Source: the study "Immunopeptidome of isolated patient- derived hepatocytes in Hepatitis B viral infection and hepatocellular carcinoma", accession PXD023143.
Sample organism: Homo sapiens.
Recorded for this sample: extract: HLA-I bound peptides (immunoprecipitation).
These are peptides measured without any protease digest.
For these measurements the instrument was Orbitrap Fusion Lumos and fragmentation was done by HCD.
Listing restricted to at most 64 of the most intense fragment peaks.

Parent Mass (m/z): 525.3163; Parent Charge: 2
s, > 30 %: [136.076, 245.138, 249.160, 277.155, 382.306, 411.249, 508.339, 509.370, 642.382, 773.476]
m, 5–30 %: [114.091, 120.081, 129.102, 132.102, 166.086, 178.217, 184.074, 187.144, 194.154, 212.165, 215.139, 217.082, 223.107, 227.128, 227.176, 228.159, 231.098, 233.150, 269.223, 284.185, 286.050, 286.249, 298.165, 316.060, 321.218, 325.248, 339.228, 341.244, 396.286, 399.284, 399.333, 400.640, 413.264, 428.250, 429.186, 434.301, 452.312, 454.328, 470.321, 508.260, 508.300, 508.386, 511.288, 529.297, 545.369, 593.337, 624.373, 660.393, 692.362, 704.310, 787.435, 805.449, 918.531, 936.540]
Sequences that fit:
* LYLDKATLI (0.99)
Mods: none
Calculated monoisotopic mass: 1048.6168 Da
Share of listed intensity explained: 37%
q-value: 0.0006
Protein's organism: Homo sapiens
Precursor neutral mass: 1048.618 Da
Fragment annotation: 114.091 y1-H2O; 132.102 y1; 136.076 Imm-Y; 227.176 y2-H2O; 249.160 a2; 277.155 b2; 428.250 LDKA internal; 545.369 y5; 642.382 y6-H2O; 660.393 y6; 773.476 y7; 787.435 b7-H2O; 805.449 b7; 918.531 b8; 936.540 y8